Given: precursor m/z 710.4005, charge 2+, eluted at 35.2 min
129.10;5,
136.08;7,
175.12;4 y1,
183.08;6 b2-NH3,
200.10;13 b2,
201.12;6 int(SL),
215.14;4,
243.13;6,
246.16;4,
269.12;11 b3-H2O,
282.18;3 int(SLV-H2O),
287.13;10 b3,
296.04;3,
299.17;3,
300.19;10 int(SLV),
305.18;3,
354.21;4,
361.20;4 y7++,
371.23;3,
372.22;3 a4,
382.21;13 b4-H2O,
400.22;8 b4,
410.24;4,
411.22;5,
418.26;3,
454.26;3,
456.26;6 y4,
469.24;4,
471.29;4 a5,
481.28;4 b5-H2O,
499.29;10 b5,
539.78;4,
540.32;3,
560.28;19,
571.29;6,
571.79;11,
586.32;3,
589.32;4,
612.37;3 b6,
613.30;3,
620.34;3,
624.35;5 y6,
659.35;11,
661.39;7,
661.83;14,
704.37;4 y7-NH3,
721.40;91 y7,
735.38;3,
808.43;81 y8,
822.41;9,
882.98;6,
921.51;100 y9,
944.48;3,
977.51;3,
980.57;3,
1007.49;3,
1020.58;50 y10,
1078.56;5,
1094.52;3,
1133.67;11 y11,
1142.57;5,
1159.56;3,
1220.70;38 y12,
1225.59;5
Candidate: AQSLVISPPAPSPR, 0.99
PTMs: none
Mass error: -1.2 ppm
Matched intensity: 71%
Backbone bonds with an ion: 9 of 13
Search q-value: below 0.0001
Source protein: Proliferation marker protein Ki-67 (MKI67, P46013)
Species: Homo sapiens
Measured neutral mass: 1418.786 Da

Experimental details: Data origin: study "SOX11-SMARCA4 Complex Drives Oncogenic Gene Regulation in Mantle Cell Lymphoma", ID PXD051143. The sample originates from Homo sapiens. The sample: strain: JVM2; material: nuclear protein extract; genotype: BioID2-SOX11 fusion; treatment: doxycycline 0.1 ug/mL and biotin 50 uM; time: 24 h; extract: streptavidin pull-down of biotinylated proteins. Peptides were generated by digestion with trypsin. Instrument: Orbitrap Fusion Lumos, HCD.